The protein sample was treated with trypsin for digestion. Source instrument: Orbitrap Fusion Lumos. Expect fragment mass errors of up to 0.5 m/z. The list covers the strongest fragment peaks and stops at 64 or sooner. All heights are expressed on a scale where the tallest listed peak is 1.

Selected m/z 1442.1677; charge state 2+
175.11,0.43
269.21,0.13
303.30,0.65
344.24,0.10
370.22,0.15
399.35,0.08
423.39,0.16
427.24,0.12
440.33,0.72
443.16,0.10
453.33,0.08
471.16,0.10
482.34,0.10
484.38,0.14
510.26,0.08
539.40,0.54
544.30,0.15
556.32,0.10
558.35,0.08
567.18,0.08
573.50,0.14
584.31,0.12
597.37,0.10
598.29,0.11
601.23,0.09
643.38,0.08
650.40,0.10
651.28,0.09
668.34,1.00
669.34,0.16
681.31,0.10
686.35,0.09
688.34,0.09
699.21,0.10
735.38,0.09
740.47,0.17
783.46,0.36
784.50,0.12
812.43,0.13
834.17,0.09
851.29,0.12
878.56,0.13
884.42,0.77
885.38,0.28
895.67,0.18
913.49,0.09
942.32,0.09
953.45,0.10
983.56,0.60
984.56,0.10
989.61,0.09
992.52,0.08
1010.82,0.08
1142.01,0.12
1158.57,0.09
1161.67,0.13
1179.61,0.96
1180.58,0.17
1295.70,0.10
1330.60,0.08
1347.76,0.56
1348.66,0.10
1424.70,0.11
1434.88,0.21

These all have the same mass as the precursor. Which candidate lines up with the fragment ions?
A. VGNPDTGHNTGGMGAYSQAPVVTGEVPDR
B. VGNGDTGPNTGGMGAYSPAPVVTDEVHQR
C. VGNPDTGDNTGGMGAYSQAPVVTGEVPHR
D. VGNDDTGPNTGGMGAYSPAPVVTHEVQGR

B: VGNGDTGPNTGGMGAYSPAPVVTDEVHQR.

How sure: firm, 99%
Annotated peaks: y_1 = 175.11; y_2 = 303.30; y_3 = 440.33; y_4 = 539.40; y_5 = 668.34; y_6 = 783.46; y_7 = 884.42; y_8 = 983.56; y_10 = 1179.61; y_12 = 1347.76; y_13 = 1434.88; y_22++ = 1142.01; b_5 = 443.16; b_6 = 544.30; b_7 = 601.23; b_9 = 812.43; b_10 = 913.49; b_13 = 1158.57; y_5-H2O = 650.40; y_12-NH3 = 1330.60; b_7-NH3 = 584.31; b_8-NH3 = 681.31; b_11-NH3 = 953.45; y_10-H2O or y_23-H2O++ = 1161.67; y_5 13C = 669.34; y_6 13C = 784.50; y_7 13C = 885.38; y_8 13C = 984.56; y_10 13C = 1180.58; y_12 13C = 1348.66